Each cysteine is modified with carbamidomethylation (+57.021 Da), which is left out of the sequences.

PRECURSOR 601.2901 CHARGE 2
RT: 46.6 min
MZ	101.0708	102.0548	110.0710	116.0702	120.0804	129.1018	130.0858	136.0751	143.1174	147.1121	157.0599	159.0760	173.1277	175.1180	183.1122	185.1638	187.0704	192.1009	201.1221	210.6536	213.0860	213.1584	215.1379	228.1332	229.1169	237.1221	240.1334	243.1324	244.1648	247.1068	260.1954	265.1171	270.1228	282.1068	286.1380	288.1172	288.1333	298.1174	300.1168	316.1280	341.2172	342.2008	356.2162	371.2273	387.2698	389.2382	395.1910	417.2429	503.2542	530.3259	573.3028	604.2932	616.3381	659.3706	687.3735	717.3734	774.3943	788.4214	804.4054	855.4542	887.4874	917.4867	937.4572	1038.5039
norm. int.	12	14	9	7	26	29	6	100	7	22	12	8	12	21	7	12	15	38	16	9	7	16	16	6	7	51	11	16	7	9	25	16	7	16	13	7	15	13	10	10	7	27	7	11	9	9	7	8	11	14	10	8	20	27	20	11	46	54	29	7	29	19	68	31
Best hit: YTYDELLER
Confidence: 99%
Competing matches: none close
Mods: none
Chemical formula: C54H80N12O19
Calculated mass: 1200.5663 Da
Error: -0.5 ppm
Share of listed intensity explained: 36%
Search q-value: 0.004
Neutral mass: 1200.566 Da
Order not shown by the fragments: L7-E8
Fragment ions:
102.0548,immonium E
136.0751,immonium Y
175.1180,y(1)
237.1221,a(2)
247.1068,b(2)-H2O
265.1171,b(2)
356.2162,ELL internal
417.2429,y(3)
530.3259,y(4)
659.3706,y(5)
774.3943,y(6)
937.4572,y(7)
1038.5039,y(8)

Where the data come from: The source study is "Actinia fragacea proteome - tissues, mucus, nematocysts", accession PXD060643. Species of origin: Actinia fragacea. Sample details: extract: SDT buffer protein extract, trypsin digest. Digestion was done with trypsin. Tandem mass spectra were obtained on Q Exactive HF by means of HCD fragmentation.